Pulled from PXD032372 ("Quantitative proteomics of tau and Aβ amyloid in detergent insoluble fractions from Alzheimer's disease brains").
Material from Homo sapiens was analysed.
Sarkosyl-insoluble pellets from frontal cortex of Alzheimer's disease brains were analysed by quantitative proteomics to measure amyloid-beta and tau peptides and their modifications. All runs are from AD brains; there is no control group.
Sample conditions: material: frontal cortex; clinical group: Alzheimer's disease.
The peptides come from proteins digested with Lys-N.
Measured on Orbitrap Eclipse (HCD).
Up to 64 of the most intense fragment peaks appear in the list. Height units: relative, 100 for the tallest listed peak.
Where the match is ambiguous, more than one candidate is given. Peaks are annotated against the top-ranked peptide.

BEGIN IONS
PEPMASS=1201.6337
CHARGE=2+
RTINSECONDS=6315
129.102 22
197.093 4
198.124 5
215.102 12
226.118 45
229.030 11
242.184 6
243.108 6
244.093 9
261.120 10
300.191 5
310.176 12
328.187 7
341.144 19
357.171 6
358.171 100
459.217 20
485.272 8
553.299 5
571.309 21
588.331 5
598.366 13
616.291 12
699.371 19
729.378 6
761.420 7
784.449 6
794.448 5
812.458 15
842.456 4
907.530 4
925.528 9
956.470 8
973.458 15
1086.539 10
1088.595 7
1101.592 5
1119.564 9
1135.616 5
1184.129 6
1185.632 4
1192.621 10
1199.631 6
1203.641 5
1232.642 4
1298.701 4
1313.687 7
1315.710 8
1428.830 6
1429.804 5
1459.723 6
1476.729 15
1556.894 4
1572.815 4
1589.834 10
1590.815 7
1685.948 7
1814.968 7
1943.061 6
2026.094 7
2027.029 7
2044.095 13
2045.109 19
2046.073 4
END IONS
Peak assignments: 261.120 = y2+; 358.171 = y3+; 459.217 = y4+; 973.458 = y8+; 1086.539 = y9+; 1199.631 = y10+; 1313.687 = y11+; 1476.729 = y12+; 1589.834 = y13+; 1203.641 = b10+; 1429.804 = b12+; 2045.109 = b17+; 1135.616 = b19++; 243.108 = y2-H2O+; 244.093 = y2-NH3+; 341.144 = y3-NH3+; 1459.723 = y12-NH3+; 1572.815 = y13-NH3+; 1185.632 = b10-H2O+; 1298.701 = b11-H2O+; 1192.621 = parent-H2O++; 198.124 = internal-PQ-CO; 226.118 = internal-PQ; 485.272 = internal-LKDQ
Ranking:
  (+43.01)-ATLKDQLIYNLLKEEQTPQN (confidence 65%)
  ATLK(+43.01)DQLIYNLLKEEQTPQN (confidence 20%)
The fragments leave the site open.
Taxon: Homo sapiens